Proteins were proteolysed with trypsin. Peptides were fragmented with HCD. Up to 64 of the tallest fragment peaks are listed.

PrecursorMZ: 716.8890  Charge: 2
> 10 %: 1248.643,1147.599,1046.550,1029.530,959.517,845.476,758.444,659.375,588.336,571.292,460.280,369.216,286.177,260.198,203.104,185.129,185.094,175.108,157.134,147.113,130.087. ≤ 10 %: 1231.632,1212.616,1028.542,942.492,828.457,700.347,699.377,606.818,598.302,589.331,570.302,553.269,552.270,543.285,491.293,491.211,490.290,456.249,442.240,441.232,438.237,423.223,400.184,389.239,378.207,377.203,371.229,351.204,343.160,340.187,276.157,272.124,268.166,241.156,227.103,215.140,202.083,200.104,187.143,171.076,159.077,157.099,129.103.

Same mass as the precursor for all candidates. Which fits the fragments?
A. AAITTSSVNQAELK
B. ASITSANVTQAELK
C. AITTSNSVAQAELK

Which one? C, AITTSNSVAQAELK.

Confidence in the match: 99%
Peak annotations:
- y1-H2O, 129.103
- y1-NH3, 130.087
- y1, 147.113
- a2, 157.134
- int(TT-CO), 175.108
- int(TT-H2O), 185.094
- b2, 185.129
- int(IT-CO), 187.143
- int(AQ), 200.104
- int(SN), 202.083
- int(TT), 203.104
- int(IT), 215.140
- y2, 260.198
- b3-H2O, 268.166
- b3, 286.177
- b4-H2O, 369.216
- y3-H2O, 371.229
- y3, 389.239
- int(AQAE), 400.184
- b5-H2O, 456.249
- y4, 460.280
- y5, 588.336
- y6, 659.375
- y7, 758.444
- y8, 845.476
- y9-NH3, 942.492
- y9, 959.517
- y10-H2O, 1028.542
- y10-NH3, 1029.530
- y10, 1046.550
- y11, 1147.599
- y12, 1248.643